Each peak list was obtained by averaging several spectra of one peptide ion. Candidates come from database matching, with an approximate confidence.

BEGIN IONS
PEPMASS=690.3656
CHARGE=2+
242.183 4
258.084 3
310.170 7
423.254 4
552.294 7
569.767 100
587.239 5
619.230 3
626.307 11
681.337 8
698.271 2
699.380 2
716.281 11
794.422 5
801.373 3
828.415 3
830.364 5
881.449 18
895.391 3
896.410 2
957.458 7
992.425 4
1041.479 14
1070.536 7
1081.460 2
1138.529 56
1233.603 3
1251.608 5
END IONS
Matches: {"KLPC[+57.0215]SLEELYK": "99%"}
Elemental formula: C62H102N14O19S
Explained intensity: 92%
Stretches of unproven order: none
Fragment assignments: 310.170 -> y2 +YK, 423.254 -> y3 +L, 552.294 -> y4 +E, 681.337 -> y5 +E, 794.422 -> y6 +L, 881.449 -> y7 +S, 1041.479 -> y8 +C[+57.0215], 1138.529 -> y9 +P, 569.767 -> y9++, 1251.608 -> y10 +L, 626.307 -> y10++, 242.183 -> b2 +KL, 699.380 -> b6, 828.415 -> b7 +E, 957.458 -> b8 +E, 1070.536 -> b9 +L, 1233.603 -> b10 +Y, 258.084 -> internal-PC[+57.0215], 587.239 -> internal-PC[+57.0215]SLE, 716.281 -> internal-PC[+57.0215]SLEE

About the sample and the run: The sample was prepared from Zea mays. Fragmentation by CID.